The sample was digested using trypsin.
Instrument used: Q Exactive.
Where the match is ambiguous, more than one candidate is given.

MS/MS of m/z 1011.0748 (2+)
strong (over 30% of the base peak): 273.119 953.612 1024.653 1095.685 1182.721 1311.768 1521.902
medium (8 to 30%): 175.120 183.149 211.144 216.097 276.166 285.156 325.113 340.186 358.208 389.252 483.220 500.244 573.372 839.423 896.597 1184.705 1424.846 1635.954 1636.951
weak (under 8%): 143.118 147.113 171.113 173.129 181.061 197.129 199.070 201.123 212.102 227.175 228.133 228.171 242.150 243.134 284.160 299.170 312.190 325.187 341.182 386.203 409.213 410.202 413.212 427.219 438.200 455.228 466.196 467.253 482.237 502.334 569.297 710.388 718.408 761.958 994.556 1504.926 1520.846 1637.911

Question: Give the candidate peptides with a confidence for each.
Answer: SQGLNPLESAAGPLLALLTR (secure)

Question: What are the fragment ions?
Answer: internal GL-CO at 143.12; internal GL at 171.11; y1 at 175.12; internal PL-CO at 183.15; b2-NH3 at 199.07; internal PL at 211.14; internal NP at 212.10; b2 at 216.10; internal LL at 227.18; internal LN at 228.13; internal LE at 243.13; b3 at 273.12; y2 at 276.17; internal GLN at 285.16; internal QGL at 299.17; internal LNP at 325.19; internal PLE at 340.19; a4 at 358.21; b4 at 386.20; y3 at 389.25; internal QGLN at 413.21; internal PLES at 427.22; b5-H2O at 482.24; b5-NH3 at 483.22; b5 at 500.24; y4 at 502.33; internal PLESAA at 569.30; y5 at 573.37; b7 at 710.39; b8 at 839.42; y8 at 896.60; y9 at 953.61; y10 at 1024.65; y11 at 1095.69; y12 at 1182.72; y13 at 1311.77; y14 at 1424.85; y15 at 1521.90; y16 at 1635.95; y16 isotope at 1636.95

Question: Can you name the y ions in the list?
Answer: y1, y2, y3, y4, y5, y8, y9, y10, y11, y12, y13, y14, y15 and y16.

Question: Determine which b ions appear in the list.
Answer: b2, b3, b4, b5, b7 and b8.

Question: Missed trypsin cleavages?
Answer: The peptide contains none.

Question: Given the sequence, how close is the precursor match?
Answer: The error is +1.7 ppm relative to the theoretical m/z of 1011.0731.